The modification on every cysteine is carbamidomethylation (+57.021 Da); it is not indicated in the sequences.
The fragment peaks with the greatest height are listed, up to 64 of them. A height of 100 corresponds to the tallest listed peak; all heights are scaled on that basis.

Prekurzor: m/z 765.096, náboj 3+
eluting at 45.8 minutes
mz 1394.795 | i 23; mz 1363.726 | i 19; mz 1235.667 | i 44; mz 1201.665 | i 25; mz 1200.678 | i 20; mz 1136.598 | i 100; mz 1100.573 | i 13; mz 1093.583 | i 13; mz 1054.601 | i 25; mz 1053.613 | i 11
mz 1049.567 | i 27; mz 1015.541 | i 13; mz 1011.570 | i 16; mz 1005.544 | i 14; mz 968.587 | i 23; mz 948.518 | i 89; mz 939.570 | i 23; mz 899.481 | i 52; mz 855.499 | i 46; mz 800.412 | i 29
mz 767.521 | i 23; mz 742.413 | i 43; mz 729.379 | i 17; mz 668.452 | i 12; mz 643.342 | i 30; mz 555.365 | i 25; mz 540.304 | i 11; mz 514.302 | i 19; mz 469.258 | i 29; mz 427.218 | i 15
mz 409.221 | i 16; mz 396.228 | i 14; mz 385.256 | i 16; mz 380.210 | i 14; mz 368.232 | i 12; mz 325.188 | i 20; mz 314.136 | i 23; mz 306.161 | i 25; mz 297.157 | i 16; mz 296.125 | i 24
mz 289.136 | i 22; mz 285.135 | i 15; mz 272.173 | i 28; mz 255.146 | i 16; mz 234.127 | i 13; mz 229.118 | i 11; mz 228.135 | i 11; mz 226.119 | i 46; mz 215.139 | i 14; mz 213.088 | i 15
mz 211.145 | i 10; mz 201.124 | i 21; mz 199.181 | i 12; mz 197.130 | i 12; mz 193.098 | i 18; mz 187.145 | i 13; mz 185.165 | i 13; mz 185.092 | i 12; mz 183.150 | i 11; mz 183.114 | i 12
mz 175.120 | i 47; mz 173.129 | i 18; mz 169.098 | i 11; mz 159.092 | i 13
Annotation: y1 = 175.120 | y2-17 = 255.146 | y2 = 272.173 | b2 = 285.135 | int. PSE-18 = 296.125 | int. PSE = 314.136 | y3-17 = 368.232 | b3-18 = 380.210 | y3 = 385.256 | int. PSEL = 427.218 | b4 = 469.258 | y4 = 514.302 | int. PSELL = 540.304 | y5 = 643.342 | b6 = 729.379 | y6 = 742.413 | b7 = 800.412 | y7 = 855.499 | b8 = 899.481 | y8 = 968.587 | y12 = 1394.795
Rank 1: HFLAPYAVPSELLLVEEIPR [0.99]
Share of listed intensity explained: 37%; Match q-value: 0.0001; Protein: Malonate--CoA ligase ACSF3, mitochondrial (ACSF3, H0VMM0); Residues: 544-563; Observed mass: 2292.266 Da

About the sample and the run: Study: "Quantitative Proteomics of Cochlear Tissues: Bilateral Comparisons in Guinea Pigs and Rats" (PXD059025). The study covers Rattus norvegicus and Cavia porcellus. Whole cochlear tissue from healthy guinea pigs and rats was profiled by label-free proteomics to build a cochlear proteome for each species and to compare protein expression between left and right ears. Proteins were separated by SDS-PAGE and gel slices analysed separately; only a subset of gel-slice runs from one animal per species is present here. Conditions of this sample: run type: fraction series; material: cochlea (whole tissue); health: healthy; extract: SDS-PAGE in-gel trypsin digest; fraction: gel slice 4. Proteins were digested with trypsin. MS2 spectra: HCD, acquired on Q Exactive.